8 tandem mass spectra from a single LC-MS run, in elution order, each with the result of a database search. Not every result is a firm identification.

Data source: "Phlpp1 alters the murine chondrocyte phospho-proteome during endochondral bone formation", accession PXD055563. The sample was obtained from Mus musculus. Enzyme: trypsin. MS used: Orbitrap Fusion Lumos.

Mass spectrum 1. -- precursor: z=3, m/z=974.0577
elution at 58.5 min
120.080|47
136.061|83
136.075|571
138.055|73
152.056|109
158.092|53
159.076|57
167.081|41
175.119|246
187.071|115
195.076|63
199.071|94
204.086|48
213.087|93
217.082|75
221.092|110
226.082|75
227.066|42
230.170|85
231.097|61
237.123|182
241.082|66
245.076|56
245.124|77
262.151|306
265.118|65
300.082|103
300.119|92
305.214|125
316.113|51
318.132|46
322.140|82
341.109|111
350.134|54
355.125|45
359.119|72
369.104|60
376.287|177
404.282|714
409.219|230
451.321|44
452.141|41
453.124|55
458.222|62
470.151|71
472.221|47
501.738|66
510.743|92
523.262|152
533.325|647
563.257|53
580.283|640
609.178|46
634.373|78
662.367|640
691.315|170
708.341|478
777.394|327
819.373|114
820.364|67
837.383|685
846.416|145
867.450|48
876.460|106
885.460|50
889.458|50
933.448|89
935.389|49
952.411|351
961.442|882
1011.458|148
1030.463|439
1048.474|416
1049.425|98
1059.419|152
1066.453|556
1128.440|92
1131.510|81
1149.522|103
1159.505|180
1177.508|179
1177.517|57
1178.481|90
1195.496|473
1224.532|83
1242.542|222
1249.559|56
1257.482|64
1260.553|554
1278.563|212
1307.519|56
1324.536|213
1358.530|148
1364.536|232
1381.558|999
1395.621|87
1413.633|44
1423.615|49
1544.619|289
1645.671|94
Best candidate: (tmtpro)-VEEDS(ph)DSETYGEENDEQGNFSR (0.99)
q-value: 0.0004
Order taken from the database: S5-D6, S7-E8
Fragment annotation:
y1 175.119
y2 262.151
y3 409.219
y4 523.262
y5 580.283
y6 708.341
y7 837.383
y8 952.411
y9 1066.453
y10 1195.496
y11 1324.536
y12 1381.558
y13 1544.619
y14 1645.671
b1 404.282
b2 533.325
b3 662.367
b4 777.394
b6 1059.419
y1-17 158.092
y2-17 245.124
y5-17 563.257
y6-17 691.315
y7-18 819.373
y7-17 820.364
y8-17 935.389
y9-17 1049.425
y11-17 1307.519
y12-17 1364.536
b5-98 846.416
b6-98 961.442
b7-98 1048.474
b7-18 1128.440
b8-98 1177.517
b8-18 1257.482
b9-98 1278.563
b9-18 1358.530
a1 376.287
a3 634.373
GE-28 internal 159.076
GE internal 187.071
SE-18 internal 199.071
ET-18 internal 213.087
SE internal 217.082
YG internal 221.092
ED-18 internal 227.066
ET internal 231.097
TY-28 internal 237.123
ED internal 245.076
TY internal 265.118
SET-18 internal 300.119
GEE internal 316.113
SET internal 318.132
TYG internal 322.140
END-18 internal 341.109
YGE internal 350.134
END internal 359.119
imm. F 120.080
imm. Y 136.075
tag ion 305.214

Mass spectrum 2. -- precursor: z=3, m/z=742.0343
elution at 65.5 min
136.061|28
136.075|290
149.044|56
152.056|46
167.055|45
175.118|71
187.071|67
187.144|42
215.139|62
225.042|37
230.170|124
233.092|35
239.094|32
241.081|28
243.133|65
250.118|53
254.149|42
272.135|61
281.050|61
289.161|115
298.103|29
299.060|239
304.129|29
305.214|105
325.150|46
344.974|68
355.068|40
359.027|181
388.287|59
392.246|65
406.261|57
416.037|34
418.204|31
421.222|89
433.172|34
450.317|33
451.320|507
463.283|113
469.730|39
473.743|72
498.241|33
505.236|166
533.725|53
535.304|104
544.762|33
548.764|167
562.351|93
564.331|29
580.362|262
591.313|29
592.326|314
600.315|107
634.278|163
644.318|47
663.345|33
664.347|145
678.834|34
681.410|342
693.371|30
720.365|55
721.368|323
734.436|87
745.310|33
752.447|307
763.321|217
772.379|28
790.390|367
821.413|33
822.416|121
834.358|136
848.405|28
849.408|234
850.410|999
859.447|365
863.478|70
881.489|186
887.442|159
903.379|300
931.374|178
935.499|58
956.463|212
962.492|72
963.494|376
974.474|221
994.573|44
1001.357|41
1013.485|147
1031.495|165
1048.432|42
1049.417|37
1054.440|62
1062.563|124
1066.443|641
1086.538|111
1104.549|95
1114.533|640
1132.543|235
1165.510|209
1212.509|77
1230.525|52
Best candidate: (tmtpro)-SAEES(ph)PSGTLEATEK(tmtpro) (0.99)
Order taken from the database: S5-T9
Fragment annotation:
y1 451.320
y2 580.362
y3 681.410
y4 752.447
y5 881.489
y6 994.573
b1 392.246
b2 463.283
b3 592.326
b4 721.368
b9 1230.525
y2-18 562.351
y4-18 734.436
y5-18 863.478
b5-98 790.390
b6-98 887.442
b7-98 974.474
b7-18 1054.440
b8-98 1031.495
b9-98 1132.543
b9-18 1212.509
a3 564.331
a4 693.371
tag ion 305.214

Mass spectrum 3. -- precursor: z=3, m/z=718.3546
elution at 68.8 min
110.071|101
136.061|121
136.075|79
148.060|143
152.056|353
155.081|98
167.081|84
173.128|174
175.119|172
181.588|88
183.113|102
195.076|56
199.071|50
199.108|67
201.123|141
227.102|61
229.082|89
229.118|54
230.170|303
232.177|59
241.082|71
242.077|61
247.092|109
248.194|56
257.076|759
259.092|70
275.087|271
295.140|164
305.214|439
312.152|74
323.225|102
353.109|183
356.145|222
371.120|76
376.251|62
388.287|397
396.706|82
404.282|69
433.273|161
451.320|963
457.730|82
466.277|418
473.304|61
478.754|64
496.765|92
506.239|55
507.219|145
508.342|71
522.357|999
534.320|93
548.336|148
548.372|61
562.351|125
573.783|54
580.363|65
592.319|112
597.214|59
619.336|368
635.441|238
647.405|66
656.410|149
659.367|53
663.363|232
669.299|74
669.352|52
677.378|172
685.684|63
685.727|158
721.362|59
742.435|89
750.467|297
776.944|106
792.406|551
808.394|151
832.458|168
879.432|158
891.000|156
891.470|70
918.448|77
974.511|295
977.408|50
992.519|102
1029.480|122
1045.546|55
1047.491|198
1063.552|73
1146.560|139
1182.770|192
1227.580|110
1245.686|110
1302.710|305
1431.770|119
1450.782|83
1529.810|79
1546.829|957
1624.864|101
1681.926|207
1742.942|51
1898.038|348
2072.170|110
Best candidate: (tmtpro)-QTEEVTALASEGS(ph)PPPR (0.98)
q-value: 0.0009
Order taken from the database: A9-S13
Fragment annotation:
y1 175.119
y4 466.277
y9 977.408
b1 433.273
b2 534.320
b3 663.363
b4 792.406
b5 891.470
b6 992.519
b7 1063.552
y6-98 592.319
y7-98 721.362
y8-98 808.394
y9-98 879.432
y10-98^2+ 496.765
b6-18 974.511
b7-18 1045.546
tag ion 305.214

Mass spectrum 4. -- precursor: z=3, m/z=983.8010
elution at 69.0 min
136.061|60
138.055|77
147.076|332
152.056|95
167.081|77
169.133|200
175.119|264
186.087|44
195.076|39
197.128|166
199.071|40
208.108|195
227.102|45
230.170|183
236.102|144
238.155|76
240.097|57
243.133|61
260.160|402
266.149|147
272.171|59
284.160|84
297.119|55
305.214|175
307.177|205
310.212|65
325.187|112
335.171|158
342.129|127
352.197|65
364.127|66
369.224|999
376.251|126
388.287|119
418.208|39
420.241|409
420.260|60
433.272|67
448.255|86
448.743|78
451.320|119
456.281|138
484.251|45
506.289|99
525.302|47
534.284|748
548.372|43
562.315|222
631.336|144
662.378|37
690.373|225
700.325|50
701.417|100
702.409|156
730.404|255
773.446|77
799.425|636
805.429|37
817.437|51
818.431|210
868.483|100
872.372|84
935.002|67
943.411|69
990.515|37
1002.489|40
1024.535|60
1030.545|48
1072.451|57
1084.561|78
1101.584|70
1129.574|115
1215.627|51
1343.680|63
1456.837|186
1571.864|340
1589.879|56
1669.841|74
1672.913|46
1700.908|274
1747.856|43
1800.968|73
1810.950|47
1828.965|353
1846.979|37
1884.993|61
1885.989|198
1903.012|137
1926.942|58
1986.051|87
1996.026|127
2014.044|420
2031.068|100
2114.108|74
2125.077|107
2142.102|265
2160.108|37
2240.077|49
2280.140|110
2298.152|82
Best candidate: (tmtpro)-DNPVS(ph)PQK(tmtpro)DEQGQQSS(ph)PVLQ (0.85); alternatively (tmtpro)-DNPVS(ph)PQK(tmtpro)DEQGQQS(ph)SPVLQ (0.10)
Order taken from the database: S5-D9, E10-Q11, G12-Q14, S15-S16, P17-V18
Fragment annotation under the best match:
y1 147.076
y2 260.160
y4 456.281
b1 420.241
b2 534.284
b3 631.336
b4 730.404
b9 1669.841
b11 1926.942
b14 2240.077
y2-17 243.133
y5-98 525.302
b5-98 799.425
b7-98 1024.535
b8-98 1456.837
b9-98 1571.864
b10-98 1700.908
b11-98 1828.965
b12-98 1885.989
b13-98 2014.044
b14-98 2142.102
a2 506.289
a4 702.409
PV-28 internal 169.133
QG internal 186.087
PV internal 197.128
PVL internal 310.212
PVS(ph) internal 364.127
PQK(tmtpro)D internal 773.446
PQK(tmtpro)DEQ internal 1030.545
tag ion 305.214

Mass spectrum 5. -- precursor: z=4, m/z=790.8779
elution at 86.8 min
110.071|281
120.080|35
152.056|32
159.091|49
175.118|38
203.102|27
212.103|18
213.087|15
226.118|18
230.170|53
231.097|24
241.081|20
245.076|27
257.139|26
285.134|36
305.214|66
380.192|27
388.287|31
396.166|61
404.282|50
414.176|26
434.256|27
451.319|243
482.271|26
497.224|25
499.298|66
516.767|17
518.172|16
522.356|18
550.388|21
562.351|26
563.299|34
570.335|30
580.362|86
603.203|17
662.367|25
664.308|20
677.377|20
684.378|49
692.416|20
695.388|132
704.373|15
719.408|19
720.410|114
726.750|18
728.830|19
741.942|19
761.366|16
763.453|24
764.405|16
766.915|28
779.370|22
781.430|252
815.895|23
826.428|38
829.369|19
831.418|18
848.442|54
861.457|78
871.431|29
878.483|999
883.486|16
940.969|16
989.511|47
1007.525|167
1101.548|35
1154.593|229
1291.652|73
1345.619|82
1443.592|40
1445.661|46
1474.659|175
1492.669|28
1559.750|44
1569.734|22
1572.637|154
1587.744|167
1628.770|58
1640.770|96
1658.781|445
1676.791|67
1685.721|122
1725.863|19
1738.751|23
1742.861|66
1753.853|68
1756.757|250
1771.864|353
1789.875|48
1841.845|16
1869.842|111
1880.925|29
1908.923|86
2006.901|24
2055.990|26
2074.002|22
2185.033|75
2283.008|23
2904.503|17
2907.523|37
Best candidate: (tmtpro)-EEERPSS(ph)EDEIALHFEPPNAPLNR (0.85); alternatively (tmtpro)-EEERPS(ph)SEDEIALHFEPPNAPLNR (0.10)
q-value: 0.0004
Order taken from the database: E3-R4, P5-S6, S7-D9, P21-N23
Fragment annotation under the best match:
y1 175.118
y4 499.298
y5 570.335
y6 684.378
y7 781.430
y8 878.483
y9 1007.525
y10 1154.593
y11 1291.652
b1 434.256
b2 563.299
b4 848.442
b6^2+ 516.767
b9 1443.592
b10 1572.637
b11 1685.721
b12 1756.757
b13 1869.842
b14 2006.901
b16 2283.008
y4-17 482.271
y7-17 764.405
y8-17 861.457
y9-18 989.511
b4-17 831.418
b7-98 1101.548
b9-98 1345.619
b10-98 1474.659
b11-98 1587.744
b12-98 1658.781
b12-18 1738.751
b13-98 1771.864
b14-98 1908.923
b15-98 2055.990
b16-98 2185.033
a13 1841.845
PN internal 212.103
ED internal 245.076
HF-28 internal 257.139
HF internal 285.134
PPNA internal 380.192
HFE-18 internal 396.166
HFE internal 414.176
imm. H 110.071
imm. F 120.080
tag ion 305.214

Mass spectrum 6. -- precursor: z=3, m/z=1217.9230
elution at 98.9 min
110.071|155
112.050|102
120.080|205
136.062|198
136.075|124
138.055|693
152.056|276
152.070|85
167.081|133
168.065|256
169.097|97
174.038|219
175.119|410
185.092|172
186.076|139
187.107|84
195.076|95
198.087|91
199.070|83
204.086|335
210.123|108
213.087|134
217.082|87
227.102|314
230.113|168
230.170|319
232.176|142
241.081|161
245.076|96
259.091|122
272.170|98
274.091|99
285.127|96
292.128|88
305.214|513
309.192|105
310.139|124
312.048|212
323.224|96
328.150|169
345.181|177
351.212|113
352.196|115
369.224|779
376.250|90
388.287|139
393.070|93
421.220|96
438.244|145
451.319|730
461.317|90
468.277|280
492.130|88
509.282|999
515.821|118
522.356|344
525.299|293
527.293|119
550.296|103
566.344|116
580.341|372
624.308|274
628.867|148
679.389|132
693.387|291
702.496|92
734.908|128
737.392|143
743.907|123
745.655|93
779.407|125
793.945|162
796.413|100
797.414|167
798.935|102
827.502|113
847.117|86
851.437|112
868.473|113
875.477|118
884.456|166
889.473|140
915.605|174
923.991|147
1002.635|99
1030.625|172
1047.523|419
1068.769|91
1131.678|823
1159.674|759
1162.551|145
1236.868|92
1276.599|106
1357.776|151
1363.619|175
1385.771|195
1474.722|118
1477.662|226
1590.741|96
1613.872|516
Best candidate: (tmtpro)-RVVANVSEPETQYSVLNSNDYFIDAS(ph)PPR (0.99)
Order taken from the database: V2-S7, Q12-Y13, S14-S26
Fragment annotation:
y1 175.119
y2 272.170
y3 369.224
b1 461.317
b7 1030.625
b7^2+ 515.821
b8 1159.674
b8^2+ 580.341
b9^2+ 628.867
b10 1385.771
b10^2+ 693.387
b11^2+ 743.907
b13^2+ 889.473
y3-18 351.212
y3-17 352.196
y4-98 438.244
y5-98 509.282
y6-98 624.308
y7-98 737.392
y8-98 884.456
y9-98 1047.523
y10-98 1162.551
y11-98 1276.599
y12-98 1363.619
y13-98 1477.662
y14-98 1590.741
b5-17 827.502
b11-18^2+ 734.908
b12-18^2+ 798.935
b14-18^2+ 923.991
a7 1002.635
a8 1131.678
a10 1357.776
PET-18 internal 310.139
PET internal 328.150
imm. F 120.080
imm. Y 136.075
tag ion 305.214

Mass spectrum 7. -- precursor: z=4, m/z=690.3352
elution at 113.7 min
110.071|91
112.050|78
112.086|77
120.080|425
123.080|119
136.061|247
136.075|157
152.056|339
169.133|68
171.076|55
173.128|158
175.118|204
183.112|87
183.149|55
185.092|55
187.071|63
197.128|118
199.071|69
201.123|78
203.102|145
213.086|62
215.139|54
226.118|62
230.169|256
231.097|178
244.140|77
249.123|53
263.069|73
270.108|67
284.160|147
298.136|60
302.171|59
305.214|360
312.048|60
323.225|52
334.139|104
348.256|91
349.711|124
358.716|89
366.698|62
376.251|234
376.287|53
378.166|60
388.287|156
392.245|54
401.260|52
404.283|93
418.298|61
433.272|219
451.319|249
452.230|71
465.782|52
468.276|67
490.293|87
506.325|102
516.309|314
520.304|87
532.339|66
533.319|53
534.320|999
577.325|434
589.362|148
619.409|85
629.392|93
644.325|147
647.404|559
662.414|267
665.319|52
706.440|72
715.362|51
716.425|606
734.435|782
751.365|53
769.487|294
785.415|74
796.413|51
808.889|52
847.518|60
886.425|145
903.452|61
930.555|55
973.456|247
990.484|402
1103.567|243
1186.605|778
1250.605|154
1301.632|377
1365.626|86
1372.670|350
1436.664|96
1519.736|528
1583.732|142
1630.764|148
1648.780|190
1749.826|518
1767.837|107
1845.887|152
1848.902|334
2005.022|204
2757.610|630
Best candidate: (tmtpro)-AGTLSITEFADM(ox)LSGNAGGFRS(ph)R (0.99)
Order taken from the database: T7-S22
Fragment annotation:
y1 175.118
b1 376.251
b2 433.272
b3 534.320
b4 647.404
b5 734.435
b6 847.518
y2-98 244.140
y7-98^2+ 366.698
y9-98 903.452
y9-98^2+ 452.230
y10-98 990.484
y11-98 1103.567
y12-98 1250.605
y13-98 1365.626
y14-98 1436.664
y15-98 1583.732
b3-18 516.309
b4-18 629.392
b5-18 716.425
b7-18 930.555
a1 348.256
a3 506.325
a4 619.409
a5 706.440
TLS-18 internal 284.160
TLS internal 302.171
FAD internal 334.139
TEF internal 378.166
imm. R-17 112.086
imm. F 120.080
tag ion 305.214

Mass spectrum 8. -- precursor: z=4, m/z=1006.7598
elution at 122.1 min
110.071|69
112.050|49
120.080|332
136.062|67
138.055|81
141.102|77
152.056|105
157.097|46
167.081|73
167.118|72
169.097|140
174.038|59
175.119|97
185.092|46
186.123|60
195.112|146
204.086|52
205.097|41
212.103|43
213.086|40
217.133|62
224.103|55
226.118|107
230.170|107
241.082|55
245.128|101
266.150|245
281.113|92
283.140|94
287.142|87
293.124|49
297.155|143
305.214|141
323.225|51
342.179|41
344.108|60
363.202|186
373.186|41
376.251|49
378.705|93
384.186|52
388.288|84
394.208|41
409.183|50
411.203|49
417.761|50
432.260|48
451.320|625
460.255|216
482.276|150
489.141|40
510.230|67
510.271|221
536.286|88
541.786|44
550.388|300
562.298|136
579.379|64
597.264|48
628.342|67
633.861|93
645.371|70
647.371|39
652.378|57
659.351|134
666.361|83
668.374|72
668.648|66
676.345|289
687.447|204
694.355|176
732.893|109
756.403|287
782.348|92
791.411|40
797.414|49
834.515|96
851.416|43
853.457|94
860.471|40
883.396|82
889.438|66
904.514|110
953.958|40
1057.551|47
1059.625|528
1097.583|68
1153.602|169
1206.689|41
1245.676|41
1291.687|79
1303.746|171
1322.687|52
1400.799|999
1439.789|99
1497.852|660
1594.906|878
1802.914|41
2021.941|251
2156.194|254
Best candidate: (ac)-MLSGS(ph)PGQTPPAPFPSPPPPAPAQPPPPFPQFHVK(tmtpro) (0.65); alternatively (ac)-MLSGSPGQTPPAPFPS(ph)PPPPAPAQPPPPFPQFHVK(tmtpro) (0.10); alternatively (ac)-MLSGSPGQT(ph)PPAPFPSPPPPAPAQPPPPFPQFHVK(tmtpro) (0.10); alternatively (ac)-MLS(ph)GSPGQTPPAPFPSPPPPAPAQPPPPFPQFHVK(tmtpro) (0.05)
Fragment annotation under the best match:
y1 451.320
y2 550.388
y3 687.447
y4 834.515
y4^2+ 417.761
y6 1059.625
y7 1206.689
y8 1303.746
y8^2+ 652.378
y9 1400.799
y10 1497.852
y11 1594.906
y17 2156.194
b2 287.142
b6-98 597.264
b8-98 782.348
b9-98 883.396
PA-28 internal 141.102
PS-28 internal 157.097
PS-18 internal 167.081
PP-28 internal 167.118
PA internal 169.097
PS internal 185.092
PP internal 195.112
PF-28 internal 217.133
QP internal 226.118
PF internal 245.128
PPA internal 266.150
PGQ internal 283.140
PAQ internal 297.155
PFP internal 342.179
PPAP internal 363.202
FPQ internal 373.186
PGQT internal 384.186
PAQP internal 394.208
PPPPA internal 460.255
PPAPF internal 510.271
PPPPF internal 536.286
PPAPAQ internal 562.298
imm. H 110.071
imm. F 120.080
tag ion 305.214